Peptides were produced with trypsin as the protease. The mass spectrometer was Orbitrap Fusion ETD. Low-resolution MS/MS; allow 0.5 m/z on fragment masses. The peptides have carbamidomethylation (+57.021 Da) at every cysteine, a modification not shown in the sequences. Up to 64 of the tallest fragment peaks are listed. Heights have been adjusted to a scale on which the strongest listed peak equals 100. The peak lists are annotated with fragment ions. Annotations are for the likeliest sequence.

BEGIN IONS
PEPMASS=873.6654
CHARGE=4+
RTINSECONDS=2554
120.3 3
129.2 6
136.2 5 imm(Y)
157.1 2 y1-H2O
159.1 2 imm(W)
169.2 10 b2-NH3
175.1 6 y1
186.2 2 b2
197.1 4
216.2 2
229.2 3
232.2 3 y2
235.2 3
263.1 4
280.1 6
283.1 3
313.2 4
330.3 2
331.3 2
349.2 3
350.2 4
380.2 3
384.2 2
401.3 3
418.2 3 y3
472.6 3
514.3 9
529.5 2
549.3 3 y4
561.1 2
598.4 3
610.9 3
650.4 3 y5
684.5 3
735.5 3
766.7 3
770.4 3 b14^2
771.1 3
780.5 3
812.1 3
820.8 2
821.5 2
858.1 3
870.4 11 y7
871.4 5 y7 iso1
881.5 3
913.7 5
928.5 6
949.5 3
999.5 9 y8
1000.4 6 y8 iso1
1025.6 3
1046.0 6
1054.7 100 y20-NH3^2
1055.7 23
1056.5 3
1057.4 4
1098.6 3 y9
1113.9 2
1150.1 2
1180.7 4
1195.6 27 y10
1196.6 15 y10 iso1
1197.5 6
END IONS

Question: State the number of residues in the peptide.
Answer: Peptide length = 32 residues.

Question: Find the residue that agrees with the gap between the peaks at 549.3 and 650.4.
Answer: The separation is 101.1, consistent with threonine (T) at residue mass 101.0.

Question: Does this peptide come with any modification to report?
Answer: Nope.

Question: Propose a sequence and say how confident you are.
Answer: KGSASNNREIYFTATGQATNNAPVEGYTMWGR 99%

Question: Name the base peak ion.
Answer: The peak at m/z 1054.7 is the ion y20-NH3^2, which here means the last 20 residues (TATGQATNNAPVEGYTMWGR), charge 2+ after loss of ammonia.